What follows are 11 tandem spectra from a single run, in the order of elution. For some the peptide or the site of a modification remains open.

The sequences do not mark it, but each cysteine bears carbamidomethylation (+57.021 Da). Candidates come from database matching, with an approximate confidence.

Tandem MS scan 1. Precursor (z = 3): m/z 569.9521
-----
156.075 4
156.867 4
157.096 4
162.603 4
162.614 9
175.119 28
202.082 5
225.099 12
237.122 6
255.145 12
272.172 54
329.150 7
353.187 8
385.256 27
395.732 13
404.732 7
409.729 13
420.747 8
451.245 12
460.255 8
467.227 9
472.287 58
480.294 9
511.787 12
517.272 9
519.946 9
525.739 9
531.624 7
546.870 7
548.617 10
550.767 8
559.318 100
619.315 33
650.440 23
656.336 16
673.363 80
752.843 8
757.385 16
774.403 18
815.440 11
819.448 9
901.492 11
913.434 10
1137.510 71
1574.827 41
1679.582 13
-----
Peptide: KLTHS[Phospho]SSLTNSSIPR
Confidence: 0.40
Close rivals: KLTHSS[Phospho]SLTNSSIPR (0.30); KLTHSSS[Phospho]LTNSSIPR (0.20)
Peaks accounted for (best match): y1 = 175.119; y2 = 272.172; y3 = 385.256; y4 = 472.287; y5 = 559.318; y6 = 673.363; y7 = 774.403; b4 = 480.294; y2-NH3 = 255.145; y6-NH3 = 656.336; y7-NH3 = 757.385; int NS = 202.082

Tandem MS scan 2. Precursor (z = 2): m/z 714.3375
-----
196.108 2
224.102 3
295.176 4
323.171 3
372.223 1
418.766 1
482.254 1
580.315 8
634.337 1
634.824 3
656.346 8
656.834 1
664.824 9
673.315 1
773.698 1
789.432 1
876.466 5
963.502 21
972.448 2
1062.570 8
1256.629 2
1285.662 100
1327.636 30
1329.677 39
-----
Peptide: TS[Phospho]PVSSFNRPAGK
Confidence: 0.75
Close rivals: T[Phospho]SPVSSFNRPAGK (0.25)
Peaks accounted for (best match): y4 = 372.223; y7 = 789.432; y8 = 876.466; y9 = 963.502; y9^2+ = 482.254; y10 = 1062.570; y11^2+ = 580.315

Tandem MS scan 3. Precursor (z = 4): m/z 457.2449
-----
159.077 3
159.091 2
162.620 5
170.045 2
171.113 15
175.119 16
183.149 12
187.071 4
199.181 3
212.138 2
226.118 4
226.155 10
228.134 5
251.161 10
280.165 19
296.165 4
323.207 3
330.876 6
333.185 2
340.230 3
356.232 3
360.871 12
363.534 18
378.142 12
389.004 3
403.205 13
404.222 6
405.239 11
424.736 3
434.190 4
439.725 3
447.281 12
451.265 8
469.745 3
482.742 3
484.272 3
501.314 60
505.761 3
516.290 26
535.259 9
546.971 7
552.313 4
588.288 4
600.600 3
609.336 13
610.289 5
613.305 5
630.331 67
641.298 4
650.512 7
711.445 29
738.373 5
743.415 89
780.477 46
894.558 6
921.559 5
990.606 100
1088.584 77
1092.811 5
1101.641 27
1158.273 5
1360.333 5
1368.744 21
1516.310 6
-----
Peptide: KPPQTGEPLS[Phospho]PLPTKR
Confidence: 0.99
Peaks accounted for: y1 = 175.119; y4 = 501.314; y4^2+ = 251.161; y6 = 711.445; y6^2+ = 356.232; y7^2+ = 439.725; y9 = 1088.584; y9^3+ = 363.534; b2 = 226.155; b3 = 323.207; b4 = 451.265; b5 = 552.313; b6 = 609.336; b7 = 738.373; y7-H3PO4 = 780.477; y8-H3PO4^2+ = 447.281; y9-H3PO4 = 990.606; b6-H2O^2+ = 296.165; int TG = 159.077; int GE = 187.071; int PQ = 226.118; int PLS[Phospho] = 378.142

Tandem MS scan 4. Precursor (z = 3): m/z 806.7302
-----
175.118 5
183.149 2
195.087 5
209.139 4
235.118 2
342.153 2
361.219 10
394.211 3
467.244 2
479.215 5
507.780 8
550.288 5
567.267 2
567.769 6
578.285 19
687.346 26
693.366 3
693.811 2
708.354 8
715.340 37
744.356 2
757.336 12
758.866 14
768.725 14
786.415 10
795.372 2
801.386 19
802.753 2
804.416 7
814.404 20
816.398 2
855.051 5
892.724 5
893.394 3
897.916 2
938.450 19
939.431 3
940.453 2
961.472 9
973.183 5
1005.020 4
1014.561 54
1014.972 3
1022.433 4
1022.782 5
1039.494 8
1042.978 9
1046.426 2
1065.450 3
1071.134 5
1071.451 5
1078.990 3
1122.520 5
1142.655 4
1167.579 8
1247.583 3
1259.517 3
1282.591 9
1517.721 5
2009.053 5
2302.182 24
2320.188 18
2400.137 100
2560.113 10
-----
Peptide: QNS[Phospho]PNANKENVKPIEASASIAR
Confidence: 0.60
Peaks accounted for: y1 = 175.118; y8 = 804.416; y10 = 1014.561; y10^2+ = 507.780; y11 = 1142.655; y19 = 2009.053; b21^2+ = 1122.520; y8-H2O = 786.415; b11-NH3 = 1259.517; b12-H2O^2+ = 693.811

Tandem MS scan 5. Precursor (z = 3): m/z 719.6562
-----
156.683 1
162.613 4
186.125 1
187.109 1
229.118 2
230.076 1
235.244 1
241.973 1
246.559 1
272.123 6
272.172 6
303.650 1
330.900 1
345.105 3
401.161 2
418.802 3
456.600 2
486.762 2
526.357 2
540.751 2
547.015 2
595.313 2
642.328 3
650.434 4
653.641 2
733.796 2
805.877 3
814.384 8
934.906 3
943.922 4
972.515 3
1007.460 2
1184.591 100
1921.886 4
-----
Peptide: GDVEEDDNVPDSEQDIKPR
Confidence: 0.90
Peaks accounted for: y2 = 272.172; y8 = 972.515; y8^2+ = 486.762; y10 = 1184.591; y11^2+ = 642.328; y14^2+ = 814.384; b3 = 272.123; b4 = 401.161; y14-NH3^2+ = 805.877; y16-NH3^2+ = 934.906; int VE = 229.118; int DN = 230.076; int DDN = 345.105

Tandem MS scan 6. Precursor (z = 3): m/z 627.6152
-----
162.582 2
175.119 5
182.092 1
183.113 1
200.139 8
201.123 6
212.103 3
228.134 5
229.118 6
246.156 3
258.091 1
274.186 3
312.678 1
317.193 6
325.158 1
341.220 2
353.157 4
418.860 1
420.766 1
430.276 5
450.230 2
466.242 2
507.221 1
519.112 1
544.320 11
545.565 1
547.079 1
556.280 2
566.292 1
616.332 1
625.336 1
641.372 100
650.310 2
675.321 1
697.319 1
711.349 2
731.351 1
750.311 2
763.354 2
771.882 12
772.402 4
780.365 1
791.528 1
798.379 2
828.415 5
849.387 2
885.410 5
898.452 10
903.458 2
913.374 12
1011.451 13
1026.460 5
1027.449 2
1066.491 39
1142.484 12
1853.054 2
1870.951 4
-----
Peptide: SAGHLGTSSSGS[Phospho]MPNLAAR
Confidence: 0.95
Peaks accounted for: y1 = 175.119; y2 = 246.156; y3 = 317.193; y4 = 430.276; y5 = 544.320; y6 = 641.372; b4 = 353.157; b5 = 466.242; b8 = 711.349; b9 = 798.379; b10 = 885.410; y6-NH3^2+ = 312.678; y9-H3PO4 = 898.452; b9-H2O = 780.365; b12-H3PO4 = 1011.451; b13-H3PO4 = 1142.484; int NL-CO = 200.139; int PN = 212.103; int NL = 228.134

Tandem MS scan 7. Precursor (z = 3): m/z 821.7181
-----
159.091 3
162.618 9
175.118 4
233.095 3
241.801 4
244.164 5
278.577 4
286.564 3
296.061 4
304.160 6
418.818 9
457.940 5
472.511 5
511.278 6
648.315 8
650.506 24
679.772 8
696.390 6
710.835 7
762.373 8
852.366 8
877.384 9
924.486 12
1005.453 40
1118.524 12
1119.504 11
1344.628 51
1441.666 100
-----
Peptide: DGRKS[Phospho]IDLGPPELQDDTLEER
Confidence: 0.90
Peaks accounted for: y1 = 175.118; y2 = 304.160; y6 = 762.373; y7 = 877.384; y8 = 1005.453; y9 = 1118.524; y11 = 1344.628; y12 = 1441.666; b7 = 852.366; b10 = 1119.504; b9-H3PO4 = 924.486; b10-H3PO4^2+ = 511.278

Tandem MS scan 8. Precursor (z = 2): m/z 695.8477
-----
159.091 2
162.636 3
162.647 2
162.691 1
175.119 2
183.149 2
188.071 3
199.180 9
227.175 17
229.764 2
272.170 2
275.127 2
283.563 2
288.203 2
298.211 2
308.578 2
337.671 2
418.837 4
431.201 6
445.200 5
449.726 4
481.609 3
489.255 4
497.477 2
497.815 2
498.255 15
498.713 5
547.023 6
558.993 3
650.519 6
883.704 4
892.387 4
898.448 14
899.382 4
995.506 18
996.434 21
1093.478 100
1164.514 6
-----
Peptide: ILAPPGGRSS[Phospho]GIW
Confidence: 0.55
Close rivals: ILAPPGGRS[Phospho]SGIW (0.35)
Peaks accounted for (best match): y8 = 899.382; y9 = 996.434; y9^2+ = 498.713; y10 = 1093.478; y11 = 1164.514; b2 = 227.175; b3 = 298.211; y9-H3PO4 = 898.448; y9-H3PO4^2+ = 449.726; y10-H3PO4 = 995.506; y10-H3PO4^2+ = 498.255; a2 = 199.180; immonium W = 159.091

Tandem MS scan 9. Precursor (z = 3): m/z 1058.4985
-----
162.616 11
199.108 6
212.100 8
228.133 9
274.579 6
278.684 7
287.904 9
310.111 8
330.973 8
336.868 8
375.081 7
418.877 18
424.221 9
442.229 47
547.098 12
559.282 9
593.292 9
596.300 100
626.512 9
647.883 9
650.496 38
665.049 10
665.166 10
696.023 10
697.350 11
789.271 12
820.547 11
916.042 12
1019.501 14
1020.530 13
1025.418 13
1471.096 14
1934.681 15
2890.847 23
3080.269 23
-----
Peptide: NLSSPEQLTQFQTQVQTGS[Phospho]PPAGTPGPGPTA
Confidence: 0.40
Close rivals: NLSS[Phospho]PEQLTQFQTQVQTGSPPAGTPGPGPTA (0.05)
Peaks accounted for (best match): y5 = 442.229; y7 = 596.300; y8 = 697.350; y12 = 1019.501; b2 = 228.133; y5-H2O = 424.221; int GPG = 212.100

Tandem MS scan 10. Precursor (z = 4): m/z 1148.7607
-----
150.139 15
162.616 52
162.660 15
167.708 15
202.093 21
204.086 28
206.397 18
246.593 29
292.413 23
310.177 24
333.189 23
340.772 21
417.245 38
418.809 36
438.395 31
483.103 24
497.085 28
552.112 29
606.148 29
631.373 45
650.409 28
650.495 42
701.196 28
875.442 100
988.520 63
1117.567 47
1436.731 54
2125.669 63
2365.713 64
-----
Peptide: [Acetyl]-ATIQELS[Phospho]PDSGRVETRPPEDEIEGDEEEDEELDETLLER
Confidence: 0.40
Close rivals: [Acetyl]-AT[Phospho]IQELSPDSGRVETRPPEDEIEGDEEEDEELDETLLER (0.15)
Peaks accounted for (best match): y3 = 417.245; y5 = 631.373; y7 = 875.442; y8 = 988.520; y9 = 1117.567; b3-H2O = 310.177

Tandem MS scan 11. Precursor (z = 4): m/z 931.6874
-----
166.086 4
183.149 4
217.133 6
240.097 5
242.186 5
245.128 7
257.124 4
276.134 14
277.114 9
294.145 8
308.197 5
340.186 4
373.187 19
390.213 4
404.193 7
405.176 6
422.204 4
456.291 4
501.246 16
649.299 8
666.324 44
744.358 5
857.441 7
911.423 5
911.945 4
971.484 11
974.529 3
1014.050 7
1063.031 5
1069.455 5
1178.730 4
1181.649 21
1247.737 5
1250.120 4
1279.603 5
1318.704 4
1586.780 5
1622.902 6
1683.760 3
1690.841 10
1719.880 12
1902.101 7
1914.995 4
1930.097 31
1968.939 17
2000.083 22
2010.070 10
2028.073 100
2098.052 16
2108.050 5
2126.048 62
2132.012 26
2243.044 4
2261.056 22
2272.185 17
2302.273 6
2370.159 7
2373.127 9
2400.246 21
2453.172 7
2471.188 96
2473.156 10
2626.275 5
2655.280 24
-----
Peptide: TELS[Phospho]PSFINPSPLEYFMNEEHPLEEEKPLAR
Confidence: 0.60
Close rivals: T[Phospho]ELSPSFINPSPLEYFMNEEHPLEEEKPLAR (0.25); TELSPS[Phospho]FINPSPLEYFMNEEHPLEEEKPLAR (0.10)
Peaks accounted for (best match): y4 = 456.291; y10 = 1181.649; y11 = 1318.704; y14 = 1690.841; y16 = 1968.939; y17 = 2132.012; y18 = 2261.056; y20 = 2471.188; y21^2+ = 1279.603; y22 = 2655.280; b9 = 1069.455; y18-H2O = 2243.044; y20-H2O = 2453.172; b7-H3PO4 = 744.358; b8-H3PO4 = 857.441; b9-H3PO4 = 971.484; int PLE = 340.186

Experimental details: organism=Carassius carassius. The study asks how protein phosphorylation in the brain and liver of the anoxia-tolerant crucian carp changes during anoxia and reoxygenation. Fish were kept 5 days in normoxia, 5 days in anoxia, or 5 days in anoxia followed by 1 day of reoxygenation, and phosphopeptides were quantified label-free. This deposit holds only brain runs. Experimental condition: material: brain; extract: phosphopeptides (TiO2 enrichment). The protease used was trypsin. Mass spectrometer: Q Exactive.